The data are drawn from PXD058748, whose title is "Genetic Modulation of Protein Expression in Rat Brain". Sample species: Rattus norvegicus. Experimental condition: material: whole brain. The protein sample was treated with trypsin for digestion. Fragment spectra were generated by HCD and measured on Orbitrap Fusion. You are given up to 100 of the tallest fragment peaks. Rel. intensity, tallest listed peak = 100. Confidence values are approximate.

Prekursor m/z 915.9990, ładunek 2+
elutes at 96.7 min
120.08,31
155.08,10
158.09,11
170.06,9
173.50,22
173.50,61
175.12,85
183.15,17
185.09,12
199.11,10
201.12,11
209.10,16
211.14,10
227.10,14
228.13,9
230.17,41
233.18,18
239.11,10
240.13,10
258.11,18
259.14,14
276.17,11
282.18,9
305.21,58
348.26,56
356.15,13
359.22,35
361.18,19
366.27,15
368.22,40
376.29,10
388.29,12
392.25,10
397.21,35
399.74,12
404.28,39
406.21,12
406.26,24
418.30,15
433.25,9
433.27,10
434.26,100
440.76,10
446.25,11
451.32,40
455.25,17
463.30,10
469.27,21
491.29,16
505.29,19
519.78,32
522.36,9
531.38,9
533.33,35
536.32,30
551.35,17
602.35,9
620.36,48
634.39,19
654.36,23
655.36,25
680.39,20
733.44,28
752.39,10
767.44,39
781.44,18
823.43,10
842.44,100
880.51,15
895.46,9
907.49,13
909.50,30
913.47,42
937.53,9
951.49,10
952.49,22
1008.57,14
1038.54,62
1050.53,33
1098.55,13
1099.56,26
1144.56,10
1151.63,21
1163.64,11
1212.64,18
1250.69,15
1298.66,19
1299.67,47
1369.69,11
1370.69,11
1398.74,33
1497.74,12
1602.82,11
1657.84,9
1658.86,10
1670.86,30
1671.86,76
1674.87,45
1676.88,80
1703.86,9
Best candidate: [+304.2071]-EVSIFGAASELFTR, 99%
Modified residues: a TMTpro tag on the N-terminus | Chemical formula: C77[13C]7H132N18[15N]2O25 | Monoisotopic mass: 1829.9848 Da | Explained intensity: 25% | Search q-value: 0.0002 | Species: Rattus norvegicus | Observed mass: 1829.983 Da | Order not fixed by the main ion series: S9-E10, L11-F12
Annotation:
175.12 y_1+
276.17 y_2+
536.32 y_4+
752.39 y_6+
823.43 y_7+
951.49 y_9+
1098.55 y_10+
434.26 b_1+
533.33 b_2+
620.36 b_3+
733.44 b_4+
880.51 b_5+
937.53 b_6+
1008.57 b_7+
158.09 y_1-NH3+
259.14 y_2-NH3+
406.21 y_3-NH3+
602.35 b_3-H2O+
406.26 a_1+
907.49 parent-NH3++
120.08 F immonium
305.21 intact tag